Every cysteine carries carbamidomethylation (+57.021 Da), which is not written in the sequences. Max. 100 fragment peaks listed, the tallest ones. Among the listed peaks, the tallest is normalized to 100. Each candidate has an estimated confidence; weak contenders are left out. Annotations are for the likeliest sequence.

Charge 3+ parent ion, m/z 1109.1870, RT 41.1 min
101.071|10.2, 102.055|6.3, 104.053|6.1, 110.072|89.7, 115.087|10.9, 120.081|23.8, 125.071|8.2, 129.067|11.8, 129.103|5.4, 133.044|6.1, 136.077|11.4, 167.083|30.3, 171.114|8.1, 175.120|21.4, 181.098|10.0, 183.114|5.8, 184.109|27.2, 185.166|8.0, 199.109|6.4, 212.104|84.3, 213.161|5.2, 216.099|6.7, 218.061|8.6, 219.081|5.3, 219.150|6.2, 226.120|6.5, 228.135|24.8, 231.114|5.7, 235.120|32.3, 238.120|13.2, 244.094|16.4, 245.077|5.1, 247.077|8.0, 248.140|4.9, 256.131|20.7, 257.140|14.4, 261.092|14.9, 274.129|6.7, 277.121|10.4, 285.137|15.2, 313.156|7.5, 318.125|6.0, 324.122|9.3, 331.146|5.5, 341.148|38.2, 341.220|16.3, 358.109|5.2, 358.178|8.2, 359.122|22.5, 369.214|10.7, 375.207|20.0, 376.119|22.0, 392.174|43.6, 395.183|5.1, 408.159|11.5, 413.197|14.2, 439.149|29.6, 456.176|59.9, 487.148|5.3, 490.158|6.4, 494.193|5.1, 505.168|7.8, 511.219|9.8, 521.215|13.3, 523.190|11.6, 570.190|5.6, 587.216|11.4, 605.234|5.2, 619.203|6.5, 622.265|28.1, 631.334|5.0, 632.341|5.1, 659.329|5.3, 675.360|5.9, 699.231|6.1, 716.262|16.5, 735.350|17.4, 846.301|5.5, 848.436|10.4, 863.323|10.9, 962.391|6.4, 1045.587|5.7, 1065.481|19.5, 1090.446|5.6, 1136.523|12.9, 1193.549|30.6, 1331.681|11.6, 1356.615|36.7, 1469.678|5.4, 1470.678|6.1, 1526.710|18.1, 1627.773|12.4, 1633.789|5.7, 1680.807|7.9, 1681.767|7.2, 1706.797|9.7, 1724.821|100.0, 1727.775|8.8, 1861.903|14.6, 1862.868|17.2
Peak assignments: 175.120 is y1 | 392.174 is y3 | 521.215 is y4 | 622.265 is y5 | 735.350 is y6 | 848.436 is y7 | 1065.481 is y9 | 1136.523 is y10 | 1193.549 is y11 | 1356.615 is y12 | 1469.678 is y13 | 1526.710 is y14 | 1627.773 is y15 | 1724.821 is y16 | 1861.903 is y17 | 129.067 is b2 | 228.135 is b3 | 1090.446 is b10 | 318.125 is y2-NH3 | 605.234 is y5-NH3 | 1706.797 is y16-H2O | 101.071 is a2 | 238.120 is PTG-H2O internal | 256.131 is PTG internal | 331.146 is GCL internal | 341.148 is PNE internal | 358.109 is EDM-H2O internal | 359.122 is NED internal | 369.214 is PTGI internal | 375.207 is FVQ internal | 376.119 is EDM internal | 408.159 is MEF internal | 413.197 is QFH internal | 456.176 is PNED internal | 523.190 is DMEF internal | 587.216 is PNEDM internal | 716.262 is PNEDME internal | 102.055 is imm E | 104.053 is imm M | 110.072 is imm H | 120.081 is imm F | 133.044 is imm C(cam) | 136.077 is imm Y | 1470.678 is y13 13C
Putative peptide: AGVPNEDMEFVQFHPTGIYGAGCLITEGCR, probability 99%
Modified residues: only the fixed ones
Elemental formula: C144H217N39O46S3
Monoisotopic mass: 3324.5002 Da
Mass error: +11.7 ppm
Bonds covered: 18 of 29
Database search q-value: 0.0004
Protein's organism: Clonorchis sinensis

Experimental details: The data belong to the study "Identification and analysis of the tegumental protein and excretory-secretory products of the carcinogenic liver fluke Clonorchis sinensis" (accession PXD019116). Organisms in this study: Rattus norvegicus and Clonorchis sinensis. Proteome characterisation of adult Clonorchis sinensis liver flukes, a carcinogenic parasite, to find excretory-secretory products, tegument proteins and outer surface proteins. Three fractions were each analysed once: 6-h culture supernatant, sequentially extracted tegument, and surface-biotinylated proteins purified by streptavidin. Sample details: time: adult stage. enzyme=trypsin. The instrument was LTQ Orbitrap Elite.